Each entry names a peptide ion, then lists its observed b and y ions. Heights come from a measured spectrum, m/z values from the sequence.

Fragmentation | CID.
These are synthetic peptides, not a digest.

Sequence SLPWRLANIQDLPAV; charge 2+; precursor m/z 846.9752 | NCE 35
<peaks>
mz 286.176 abund 0.32 = y3
mz 298.176 abund 0.01 = b3
mz 399.260 abund 0.06 = y4
mz 469.764 abund 0.01 = b8++
mz 484.255 abund 0.01 = b4
mz 514.287 abund 0.01 = y5
mz 526.306 abund 0.01 = b9++
mz 590.335 abund 0.01 = b10++
mz 605.351 abund 0.01 = y11++
mz 640.357 abund 0.03 = b5
mz 642.346 abund 0.20 = y6
mz 647.849 abund 0.05 = b11++
mz 698.391 abund 0.01 = y12++
mz 704.391 abund 0.11 = b12++
mz 746.917 abund 0.65 = y13++
mz 752.917 abund 0.11 = b13++
mz 753.441 abund 0.11 = b6
mz 755.430 abund 0.07 = y7
mz 788.436 abund 0.15 = b14++
mz 803.459 abund 0.01 = y14++
mz 824.478 abund 0.21 = b7
mz 869.473 abund 0.04 = y8
mz 938.521 abund 0.11 = b8
mz 940.510 abund 0.02 = y9
mz 1051.605 abund 0.44 = b9
mz 1053.594 abund 0.03 = y10
mz 1179.663 abund 0.14 = b10
mz 1209.695 abund 0.02 = y11
mz 1294.690 abund 0.08 = b11
mz 1395.774 abund 0.01 = y12
mz 1407.774 abund 1.00 = b12
mz 1492.827 abund 0.01 = y13
mz 1575.864 abund 0.01 = b14
</peaks>

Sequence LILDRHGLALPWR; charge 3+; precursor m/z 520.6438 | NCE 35
<peaks>
mz 175.119 abund 0.01 = y1
mz 181.103 abund 0.01 = y2++
mz 227.175 abund 0.06 = b2
mz 229.629 abund 0.01 = y3++
mz 286.171 abund 0.01 = y4++
mz 306.197 abund 0.01 = b5++
mz 321.690 abund 0.01 = y5++
mz 340.259 abund 0.01 = b3
mz 361.198 abund 0.03 = y2
mz 374.727 abund 0.03 = b6++
mz 378.232 abund 0.01 = y6++
mz 403.238 abund 0.06 = b7++
mz 455.286 abund 0.03 = b4
mz 458.251 abund 0.16 = y3
mz 459.780 abund 0.13 = b8++
mz 475.272 abund 0.02 = y8++
mz 495.298 abund 0.16 = b9++
mz 551.840 abund 0.11 = b10++
mz 553.323 abund 0.14 = y9++
mz 571.335 abund 0.05 = y4
mz 600.367 abund 0.01 = b11++
mz 610.836 abund 0.12 = y10++
mz 611.388 abund 0.12 = b5
mz 642.372 abund 0.10 = y5
mz 667.378 abund 1.00 = y11++
mz 693.406 abund 0.02 = b12++
mz 723.920 abund 0.07 = y12++
mz 748.446 abund 0.02 = b6
mz 755.456 abund 0.02 = y6
mz 805.468 abund 0.01 = b7
mz 812.478 abund 0.02 = y7
mz 918.552 abund 0.01 = b8
mz 949.537 abund 0.01 = y8
mz 989.589 abund 0.01 = b9
mz 1102.673 abund 0.01 = b10
</peaks>

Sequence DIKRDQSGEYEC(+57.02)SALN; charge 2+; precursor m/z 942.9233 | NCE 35
<peaks>
mz 317.182 abund 0.01 = y3
mz 357.213 abund 0.01 = b3
mz 404.214 abund 0.03 = y4
mz 513.314 abund 0.07 = b4
mz 515.252 abund 0.02 = b9++
mz 564.245 abund 0.07 = y5
mz 596.783 abund 0.02 = b10++
mz 628.341 abund 0.38 = b5
mz 661.305 abund 0.04 = b11++
mz 693.287 abund 0.03 = y6
mz 741.320 abund 0.17 = b12++
mz 756.400 abund 0.20 = b6
mz 784.836 abund 0.12 = b13++
mz 820.354 abund 0.71 = b14++
mz 828.868 abund 0.16 = y14++
mz 843.432 abund 0.08 = b7
mz 856.351 abund 0.10 = y7
mz 876.896 abund 1.00 = b15++
mz 885.410 abund 0.65 = y15++
mz 900.453 abund 0.08 = b8
mz 985.393 abund 0.01 = y8
mz 1029.496 abund 0.68 = b9
mz 1042.415 abund 0.02 = y9
mz 1129.447 abund 0.04 = y10
mz 1192.559 abund 0.31 = b10
mz 1257.505 abund 0.12 = y11
mz 1321.602 abund 0.40 = b11
mz 1372.532 abund 0.02 = y12
mz 1481.633 abund 0.04 = b12
mz 1528.633 abund 0.05 = y13
mz 1568.665 abund 0.01 = b13
mz 1639.702 abund 0.03 = b14
mz 1656.728 abund 0.01 = y14
mz 1752.786 abund 0.01 = b15
</peaks>

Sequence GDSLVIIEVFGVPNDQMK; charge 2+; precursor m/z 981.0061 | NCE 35
<peaks>
mz 278.153 abund 0.01 = y2
mz 373.172 abund 0.01 = b4
mz 406.212 abund 0.01 = y3
mz 472.240 abund 0.01 = b5
mz 518.250 abund 0.01 = y9++
mz 521.239 abund 0.01 = y4
mz 567.784 abund 0.01 = y10++
mz 585.324 abund 0.02 = b6
mz 632.306 abund 0.01 = y11++
mz 635.282 abund 0.01 = y5
mz 688.848 abund 0.01 = y12++
mz 698.408 abund 0.02 = b7
mz 732.334 abund 1.00 = y6
mz 794.924 abund 0.01 = y14++
mz 827.451 abund 0.03 = b8
mz 831.403 abund 0.14 = y7
mz 888.424 abund 0.32 = y8
mz 894.982 abund 0.01 = y16++
mz 926.519 abund 0.11 = b9
mz 1035.493 abund 0.15 = y9
mz 1073.588 abund 0.16 = b10
mz 1130.609 abund 0.11 = b11
mz 1134.561 abund 0.06 = y10
mz 1229.678 abund 0.60 = b12
mz 1263.604 abund 0.06 = y11
mz 1326.730 abund 0.01 = b13
mz 1376.688 abund 0.03 = y12
mz 1440.773 abund 0.01 = b14
mz 1489.772 abund 0.03 = y13
mz 1555.800 abund 0.01 = b15
mz 1588.840 abund 0.01 = y14
mz 1683.859 abund 0.01 = b16
mz 1814.899 abund 0.01 = b17
</peaks>

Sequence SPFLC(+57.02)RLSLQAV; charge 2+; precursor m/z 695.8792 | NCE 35
<peaks>
mz 317.182 abund 0.10 = y3
mz 332.160 abund 0.06 = b3
mz 381.192 abund 0.02 = b6++
mz 393.745 abund 0.01 = y7++
mz 430.266 abund 0.08 = y4
mz 437.734 abund 0.01 = b7++
mz 445.245 abund 0.07 = b4
mz 473.761 abund 0.01 = y8++
mz 481.250 abund 0.02 = b8++
mz 517.298 abund 0.06 = y5
mz 530.303 abund 0.02 = y9++
mz 537.792 abund 0.05 = b9++
mz 601.821 abund 1.00 = b10++
mz 603.837 abund 0.07 = y10++
mz 605.275 abund 0.04 = b5
mz 630.382 abund 0.10 = y6
mz 637.340 abund 0.80 = b11++
mz 652.363 abund 0.03 = y11++
mz 761.376 abund 0.07 = b6
mz 786.483 abund 0.07 = y7
mz 874.460 abund 0.24 = b7
mz 946.514 abund 0.20 = y8
mz 961.492 abund 0.29 = b8
mz 1059.598 abund 0.09 = y9
mz 1074.576 abund 0.45 = b9
mz 1202.635 abund 0.09 = b10
mz 1206.666 abund 0.04 = y10
mz 1273.672 abund 0.01 = b11
mz 1303.719 abund 0.01 = y11
</peaks>

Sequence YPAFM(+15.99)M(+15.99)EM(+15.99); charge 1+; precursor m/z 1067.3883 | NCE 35
<peaks>
mz 332.160 abund 0.01 = b3
mz 442.131 abund 0.12 = y3
mz 479.229 abund 0.07 = b4
mz 589.167 abund 0.25 = y4
mz 626.264 abund 0.29 = b5
mz 736.235 abund 0.32 = y5
mz 773.300 abund 0.19 = b6
mz 807.272 abund 0.16 = y6
mz 902.342 abund 1.00 = b7
mz 904.325 abund 0.20 = y7
</peaks>